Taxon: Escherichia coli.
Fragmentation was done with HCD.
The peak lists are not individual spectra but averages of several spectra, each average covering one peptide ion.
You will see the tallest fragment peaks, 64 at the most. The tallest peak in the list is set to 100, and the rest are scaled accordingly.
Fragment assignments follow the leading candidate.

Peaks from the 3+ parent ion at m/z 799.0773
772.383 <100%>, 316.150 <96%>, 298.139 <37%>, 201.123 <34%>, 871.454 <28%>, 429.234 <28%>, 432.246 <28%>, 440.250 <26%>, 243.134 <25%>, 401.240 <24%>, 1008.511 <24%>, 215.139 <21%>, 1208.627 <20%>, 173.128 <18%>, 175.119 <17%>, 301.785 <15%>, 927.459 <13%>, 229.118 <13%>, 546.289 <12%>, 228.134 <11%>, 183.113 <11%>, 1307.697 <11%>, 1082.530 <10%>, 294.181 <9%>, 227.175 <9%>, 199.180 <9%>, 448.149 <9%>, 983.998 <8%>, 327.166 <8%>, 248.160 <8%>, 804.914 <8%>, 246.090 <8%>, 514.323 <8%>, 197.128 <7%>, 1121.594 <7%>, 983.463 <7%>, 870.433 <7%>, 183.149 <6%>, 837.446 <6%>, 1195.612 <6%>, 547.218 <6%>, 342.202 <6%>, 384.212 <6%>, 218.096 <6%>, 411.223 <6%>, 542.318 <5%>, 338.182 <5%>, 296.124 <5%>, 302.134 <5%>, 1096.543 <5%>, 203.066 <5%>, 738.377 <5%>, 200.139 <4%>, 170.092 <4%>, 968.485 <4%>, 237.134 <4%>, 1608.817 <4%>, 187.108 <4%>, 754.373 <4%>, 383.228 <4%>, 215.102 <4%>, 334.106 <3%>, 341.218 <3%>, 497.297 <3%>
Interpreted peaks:
mz,ion
248.160,y2
432.246,y4
546.289,y5
772.383,y7
871.454,y8
1008.511,y9
1121.594,y10
1208.627,y11
1307.697,y12
1608.817,y15
804.914,y15++
870.433,y16++
927.459,y17++
983.998,y18++
201.123,b2
316.150,b3
429.234,b4
542.318,b5
754.373,y7-H2O
183.113,b2-H2O
298.139,b3-H2O
411.223,b4-H2O
173.128,a2
401.240,a4
514.323,a5
187.108,internal VS
197.128,internal VP
199.180,internal LL-CO
200.139,internal LN-CO
203.066,internal SD
215.102,internal DV
218.096,internal NM-CO
227.175,internal LL
228.134,internal LN
229.118,internal DL
237.134,internal HV
246.090,internal NM
302.134,internal SDV
334.106,internal MSD
338.182,internal SLH
341.218,internal LLN
342.202,internal DLL
448.149,internal NMSD
Likeliest peptide: LSDLLNMSDVVSLHVPENPSTK
Confidence: confident, 99%
Mods: none
Bonds covered: 15 of 21
Protein match: D-3-phosphoglycerate dehydrogenase (serA, P0A9T0)
Taxon: Escherichia coli